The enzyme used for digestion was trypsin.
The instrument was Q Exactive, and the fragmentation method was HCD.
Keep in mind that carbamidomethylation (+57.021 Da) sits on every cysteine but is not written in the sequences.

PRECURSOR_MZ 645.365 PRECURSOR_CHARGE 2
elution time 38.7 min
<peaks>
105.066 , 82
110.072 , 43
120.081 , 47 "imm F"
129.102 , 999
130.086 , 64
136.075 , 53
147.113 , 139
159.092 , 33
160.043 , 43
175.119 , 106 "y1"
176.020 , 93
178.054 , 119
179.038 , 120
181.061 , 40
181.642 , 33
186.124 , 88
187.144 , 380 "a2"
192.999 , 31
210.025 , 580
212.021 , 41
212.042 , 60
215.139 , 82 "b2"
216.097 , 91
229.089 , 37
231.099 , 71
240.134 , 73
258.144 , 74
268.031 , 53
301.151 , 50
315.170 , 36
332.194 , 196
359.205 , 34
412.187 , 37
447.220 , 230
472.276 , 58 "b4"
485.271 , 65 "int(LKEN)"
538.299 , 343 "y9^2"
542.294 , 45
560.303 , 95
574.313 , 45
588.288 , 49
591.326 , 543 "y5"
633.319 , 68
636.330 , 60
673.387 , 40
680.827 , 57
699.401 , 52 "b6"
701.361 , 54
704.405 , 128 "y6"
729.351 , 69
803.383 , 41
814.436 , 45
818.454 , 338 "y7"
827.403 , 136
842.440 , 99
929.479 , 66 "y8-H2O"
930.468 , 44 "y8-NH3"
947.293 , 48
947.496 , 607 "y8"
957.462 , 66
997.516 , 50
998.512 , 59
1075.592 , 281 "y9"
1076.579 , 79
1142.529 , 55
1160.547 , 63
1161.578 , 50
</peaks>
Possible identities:
1. TLKENLPTAFR (prob. 0.99)
Mods: none | Share of listed intensity explained: 38% | Neutral mass: 1288.715 Da | Order taken from the database: T1-L2, P7-F10